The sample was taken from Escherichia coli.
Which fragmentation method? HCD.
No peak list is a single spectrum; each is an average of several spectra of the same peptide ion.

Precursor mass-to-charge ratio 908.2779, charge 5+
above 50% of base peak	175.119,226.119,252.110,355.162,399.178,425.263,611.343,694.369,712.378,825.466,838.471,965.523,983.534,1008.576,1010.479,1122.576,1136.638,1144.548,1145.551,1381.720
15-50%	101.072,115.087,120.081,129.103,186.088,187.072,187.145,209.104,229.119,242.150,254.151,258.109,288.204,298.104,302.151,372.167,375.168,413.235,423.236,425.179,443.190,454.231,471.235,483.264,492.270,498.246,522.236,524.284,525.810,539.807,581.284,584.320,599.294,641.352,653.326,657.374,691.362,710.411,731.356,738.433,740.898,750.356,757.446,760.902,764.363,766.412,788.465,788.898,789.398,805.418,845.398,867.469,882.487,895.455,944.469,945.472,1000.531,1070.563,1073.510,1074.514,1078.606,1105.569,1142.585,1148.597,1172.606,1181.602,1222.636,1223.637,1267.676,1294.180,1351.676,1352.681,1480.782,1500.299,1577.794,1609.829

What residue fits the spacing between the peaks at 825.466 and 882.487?
The separation is 57.021, consistent with glycine (G) at residue mass 57.021.

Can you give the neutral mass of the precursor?
4536.353 Da, which is the difference m/z − 1.00728 multiplied by 5.

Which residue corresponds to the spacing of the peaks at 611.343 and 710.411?
The gap equals 99.068 and corresponds to valine (V), which has a residue mass of 99.068.

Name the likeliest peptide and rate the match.
NHFVTILGTIQGEQPGFINKVPYNFLEVNMQGIQVWHLR (prob. 99%)

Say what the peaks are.
175.119 y1, 288.204 y2, 425.263 y3, 611.343 y4, 710.411 y5, 838.471 y6, 1008.576 y8, 1136.638 y9, 1267.676 y10, 1381.720 y11, 691.362 y11^2+, 1480.782 y12, 740.898 y12^2+, 1609.829 y13, 805.418 y13^2+, 1122.576 y18^2+, 1500.299 y25^2+, 1000.531 y25^3+, 252.110 b2, 399.178 b3, 498.246 b4, 599.294 b5, 712.378 b6, 825.466 b7, 413.235 b7^2+, 882.487 b8, 983.534 b9, 492.270 b9^2+, 641.352 b12^2+, 581.284 b5-H2O, 694.369 b6-H2O, 965.523 b9-H2O, 483.264 b9-H2O^2+, 1078.606 b10-H2O, 539.807 b10-H2O^2+, 760.902 b14-H2O^2+, 186.088 internal-QG, 187.072 internal-GE, 226.119 internal-QP, 229.119 internal-EV, 242.150 internal-IQ, 258.109 internal-EQ, 302.151 internal-PGF, 355.162 internal-EQP, 375.168 internal-PYN, 425.179 internal-YNF, 443.190 internal-QGEQ, 522.236 internal-PYNF, 657.374 internal-PGFINK, 764.363 internal-PYNFLE, 101.072 Q immonium, 120.081 F immonium

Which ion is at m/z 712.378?
The annotation at m/z 712.378 is b6, which stands for the first 6 residues (NHFVTI), charge 1+.